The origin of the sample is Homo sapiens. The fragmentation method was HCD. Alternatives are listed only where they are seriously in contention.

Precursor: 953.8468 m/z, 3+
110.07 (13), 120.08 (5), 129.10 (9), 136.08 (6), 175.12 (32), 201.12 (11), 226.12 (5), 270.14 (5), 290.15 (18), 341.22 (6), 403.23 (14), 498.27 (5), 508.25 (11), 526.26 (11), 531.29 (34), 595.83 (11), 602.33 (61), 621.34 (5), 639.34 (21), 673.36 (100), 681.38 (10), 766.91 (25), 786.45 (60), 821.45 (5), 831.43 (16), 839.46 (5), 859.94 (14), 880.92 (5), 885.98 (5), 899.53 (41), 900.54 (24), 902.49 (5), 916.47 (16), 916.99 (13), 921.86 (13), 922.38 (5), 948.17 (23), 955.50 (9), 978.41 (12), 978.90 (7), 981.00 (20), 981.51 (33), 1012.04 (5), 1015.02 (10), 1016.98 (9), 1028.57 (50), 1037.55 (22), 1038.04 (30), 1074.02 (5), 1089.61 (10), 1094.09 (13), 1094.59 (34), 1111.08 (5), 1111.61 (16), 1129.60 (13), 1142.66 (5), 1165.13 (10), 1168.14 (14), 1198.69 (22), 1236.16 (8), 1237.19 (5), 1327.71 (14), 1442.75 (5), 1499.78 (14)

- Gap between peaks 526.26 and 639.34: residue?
  gap=113.08; residue=leucine or isoleucine (L/I); residue mass=113.08

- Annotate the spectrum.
  y1 +R 175.12; y2 +D 290.15; y3 +L 403.23; y4 +Q 531.29; y5 +A 602.33; y6 +A 673.36; y7 +L 786.45; y8 +L 899.53; y9 +E 1028.57; y11 +GL 1198.69; y12 +E 1327.71; y13 +D 1442.75; y14 +G 1499.78; y17++ +TGL 885.98; y23++ 1236.16; b5 526.26; b6 +L 639.34; b8 +SL 839.46; b10 +LH 1089.61; b11++ +T 595.83; b15++ 766.91; b16++ +E 831.43; b17++ +G 859.94; b19++ +LE 981.00; b20++ +L 1037.55; b21++ +L 1094.09; b22++ +A 1129.60; b23++ +A 1165.13; b3-H2O 270.14; b5-H2O 508.25; b6-H2O 621.34; b8-H2O 821.45; a5 498.27; p-NH3+++ 948.17; internal VT 201.12; immonium H 110.07; b19++ isotope 981.51; b20++ isotope 1038.04

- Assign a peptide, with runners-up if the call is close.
  TSVTHLSLLHTGLGDEGLELLAAQLDR
Certainty: secure

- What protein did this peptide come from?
  NLR family member X1 (NLRX1, Q86UT6), residues 807 to 833.

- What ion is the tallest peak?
  m/z 673.36 is labelled y6, which refers to the last 6 residues (AAQLDR), charge 1+.

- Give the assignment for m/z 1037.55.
  mz=1037.55; ion=b20++; description=the first 20 residues (TSVTHLSLLHTGLGDEGLEL), charge 2+